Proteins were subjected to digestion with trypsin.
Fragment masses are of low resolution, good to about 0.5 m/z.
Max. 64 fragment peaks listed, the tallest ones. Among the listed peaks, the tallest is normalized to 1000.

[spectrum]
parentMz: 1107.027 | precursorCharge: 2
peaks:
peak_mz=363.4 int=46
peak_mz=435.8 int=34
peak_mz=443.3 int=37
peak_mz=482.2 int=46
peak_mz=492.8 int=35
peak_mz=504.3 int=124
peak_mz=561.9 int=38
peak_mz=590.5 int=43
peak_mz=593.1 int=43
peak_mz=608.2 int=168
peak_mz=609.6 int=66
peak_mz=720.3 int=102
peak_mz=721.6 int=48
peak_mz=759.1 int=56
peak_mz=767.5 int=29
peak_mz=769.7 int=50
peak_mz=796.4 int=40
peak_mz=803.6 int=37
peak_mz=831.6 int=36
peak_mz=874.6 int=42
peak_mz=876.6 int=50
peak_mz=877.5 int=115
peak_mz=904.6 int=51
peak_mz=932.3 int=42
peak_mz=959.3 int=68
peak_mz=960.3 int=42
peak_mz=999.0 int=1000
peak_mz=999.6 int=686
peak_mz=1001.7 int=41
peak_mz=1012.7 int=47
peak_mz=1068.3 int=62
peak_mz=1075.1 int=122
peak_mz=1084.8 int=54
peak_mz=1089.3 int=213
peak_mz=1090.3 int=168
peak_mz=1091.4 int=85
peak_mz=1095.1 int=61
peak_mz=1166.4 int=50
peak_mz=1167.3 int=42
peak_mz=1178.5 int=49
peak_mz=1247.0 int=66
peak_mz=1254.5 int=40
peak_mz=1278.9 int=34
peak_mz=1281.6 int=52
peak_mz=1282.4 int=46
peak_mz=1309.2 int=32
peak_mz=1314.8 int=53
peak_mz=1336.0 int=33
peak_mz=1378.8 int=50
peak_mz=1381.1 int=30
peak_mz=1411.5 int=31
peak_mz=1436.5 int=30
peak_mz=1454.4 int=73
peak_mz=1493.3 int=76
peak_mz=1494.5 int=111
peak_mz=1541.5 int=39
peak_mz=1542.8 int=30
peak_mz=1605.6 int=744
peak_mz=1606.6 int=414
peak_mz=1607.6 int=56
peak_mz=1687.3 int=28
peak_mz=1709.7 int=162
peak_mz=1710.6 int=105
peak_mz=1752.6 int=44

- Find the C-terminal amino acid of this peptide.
  K = lysine.

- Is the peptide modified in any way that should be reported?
  Yes, as follows: oxidation on M18.

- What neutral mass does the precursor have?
  Result 2212.039 Da; calc: (m/z − 1.00728) × 2.

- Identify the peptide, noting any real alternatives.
  1. SEPFFPNIDFDAITDPIM(+15.99)K, probability 0.99

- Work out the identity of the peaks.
  443.3 (b4-H2O) | 504.3 (y4) | 608.2 (b5) | 720.3 (y6) | 932.3 (b8) | 999.0 (y17++) | 1281.6 (y11) | 1282.4 (y11 isotope) | 1605.6 (y14) | 1606.6 (y14 isotope) | 1709.7 (b15) | 1710.6 (b15 isotope) | 1752.6 (y15)

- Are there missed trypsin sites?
  It has none.

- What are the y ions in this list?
  y4, y6, y11, y14, y15 and y17.

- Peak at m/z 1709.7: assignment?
  It is b15 at m/z 1709.7: the first 15 residues (SEPFFPNIDFDAITD), charge 1+.